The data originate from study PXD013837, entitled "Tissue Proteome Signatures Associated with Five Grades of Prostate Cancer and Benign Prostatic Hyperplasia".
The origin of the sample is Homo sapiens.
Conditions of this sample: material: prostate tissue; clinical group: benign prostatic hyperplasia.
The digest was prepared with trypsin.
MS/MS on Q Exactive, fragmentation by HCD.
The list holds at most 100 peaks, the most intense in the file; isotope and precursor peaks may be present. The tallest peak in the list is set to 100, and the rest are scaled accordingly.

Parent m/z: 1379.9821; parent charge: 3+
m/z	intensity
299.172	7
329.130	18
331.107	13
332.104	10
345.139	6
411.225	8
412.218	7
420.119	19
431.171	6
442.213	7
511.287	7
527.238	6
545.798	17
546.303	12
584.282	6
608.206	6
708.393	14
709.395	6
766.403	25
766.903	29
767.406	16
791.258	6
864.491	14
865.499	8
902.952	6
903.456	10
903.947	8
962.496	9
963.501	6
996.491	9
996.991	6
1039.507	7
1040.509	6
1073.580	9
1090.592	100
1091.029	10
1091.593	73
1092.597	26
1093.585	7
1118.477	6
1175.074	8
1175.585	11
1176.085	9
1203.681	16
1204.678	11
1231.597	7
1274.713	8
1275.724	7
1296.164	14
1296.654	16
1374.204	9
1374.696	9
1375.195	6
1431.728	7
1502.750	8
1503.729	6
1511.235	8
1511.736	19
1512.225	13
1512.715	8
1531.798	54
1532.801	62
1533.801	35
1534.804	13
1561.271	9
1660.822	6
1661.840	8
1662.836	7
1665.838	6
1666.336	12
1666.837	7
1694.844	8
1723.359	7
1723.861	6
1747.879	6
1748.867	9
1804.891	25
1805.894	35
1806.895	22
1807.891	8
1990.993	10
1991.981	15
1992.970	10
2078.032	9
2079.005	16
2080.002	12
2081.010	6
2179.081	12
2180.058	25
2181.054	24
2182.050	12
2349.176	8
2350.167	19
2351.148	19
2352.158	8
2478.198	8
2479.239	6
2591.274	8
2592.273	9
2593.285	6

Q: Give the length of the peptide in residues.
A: It has 39 residues.

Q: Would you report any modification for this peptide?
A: Yes, it is modified: carbamidomethylation on C3, carbamidomethylation on C13 and carbamidomethylation on C28.

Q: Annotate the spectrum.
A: {"1090.592": "y9", "1091.593": "y9 iso1", "1532.801": "y13 iso1", "1531.798": "y13", "1533.801": "y13 iso2", "1805.894": "y16 iso1", "766.903": "y13^2 iso1", "1092.597": "y9 iso2", "766.403": "y13^2", "1804.891": "y16", "1806.895": "y16 iso2", "420.119": "int(C(cam)SGD)", "2350.167": "y21 iso1", "329.130": "int(PC(cam)A)", "545.798": "y9^2", "767.406": "y13^2 iso2", "1203.681": "y10", "1991.981": "y17 iso1", "864.491": "y7", "708.393": "y6", "331.107": "b3-18", "1534.804": "y13 iso3", "546.303": "y9^2 iso1", "2179.081": "y19", "1204.678": "y10 iso1", "1175.585": "y21^2 iso1", "332.104": "int(C(cam)NG)", "1992.970": "y17 iso2", "903.456": "y16^2 iso1", "1990.993": "y17", "1176.085": "y21^2 iso2", "1073.580": "y9-17", "2078.032": "y18", "2349.176": "y21", "1807.891": "y16 iso3", "865.499": "y7 iso1", "1175.074": "y21^2", "411.225": "y3", "1274.713": "y11", "299.172": "int(LQG)", "1275.724": "y11 iso1", "442.213": "int(PC(cam)AL)", "1039.507": "y18^2", "431.171": "int(VC(cam)NG)", "1747.879": "y15", "902.952": "y16^2", "1660.822": "y14", "791.258": "b9-18", "608.206": "b6", "709.395": "y6 iso1", "1118.477": "b12"}

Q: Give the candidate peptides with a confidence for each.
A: STC(cam)SGDSGGPLVC(cam)NGVLQGITSWGSEPC(cam)ALPERPSLYTK (prob. 99%)